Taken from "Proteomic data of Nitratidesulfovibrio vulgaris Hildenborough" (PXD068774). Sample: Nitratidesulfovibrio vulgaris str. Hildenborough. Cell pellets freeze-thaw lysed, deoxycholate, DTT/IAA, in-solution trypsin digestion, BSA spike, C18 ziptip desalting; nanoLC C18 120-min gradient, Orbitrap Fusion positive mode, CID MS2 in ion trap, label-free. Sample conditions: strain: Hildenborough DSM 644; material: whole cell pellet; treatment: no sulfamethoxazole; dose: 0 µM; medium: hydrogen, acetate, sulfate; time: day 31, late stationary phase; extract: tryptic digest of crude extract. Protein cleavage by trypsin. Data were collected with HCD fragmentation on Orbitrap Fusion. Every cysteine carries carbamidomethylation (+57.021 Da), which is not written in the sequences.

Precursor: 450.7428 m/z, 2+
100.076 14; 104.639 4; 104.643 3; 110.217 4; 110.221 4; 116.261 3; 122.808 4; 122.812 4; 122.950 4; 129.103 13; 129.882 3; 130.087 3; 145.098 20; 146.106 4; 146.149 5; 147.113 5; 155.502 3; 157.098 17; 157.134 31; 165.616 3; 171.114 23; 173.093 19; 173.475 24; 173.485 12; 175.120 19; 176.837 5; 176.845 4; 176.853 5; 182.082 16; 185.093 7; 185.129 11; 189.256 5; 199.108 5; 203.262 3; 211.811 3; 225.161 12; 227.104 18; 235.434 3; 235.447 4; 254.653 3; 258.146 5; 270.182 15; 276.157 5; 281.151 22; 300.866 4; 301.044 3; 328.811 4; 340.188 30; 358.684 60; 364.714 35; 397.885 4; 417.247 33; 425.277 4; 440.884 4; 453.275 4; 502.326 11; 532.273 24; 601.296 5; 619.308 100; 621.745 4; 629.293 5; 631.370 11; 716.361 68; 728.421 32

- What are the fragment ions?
  - int PS-CO, 157.098
- a2, 157.134
- y1, 175.120
- int PS, 185.093
- b2, 185.129
- y6++, 358.684
- y3, 417.247
- y4, 532.273
- y5-H2O, 601.296
- y5, 619.308
- y6, 716.361

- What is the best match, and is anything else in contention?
  - LAPSDLER, probability 0.99

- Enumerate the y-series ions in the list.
  y1, y3, y4, y5 and y6.

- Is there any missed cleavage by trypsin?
  Zero.

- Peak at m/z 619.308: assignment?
  m/z 619.308 is identified as y5, representing the last 5 residues (SDLER), charge 1+.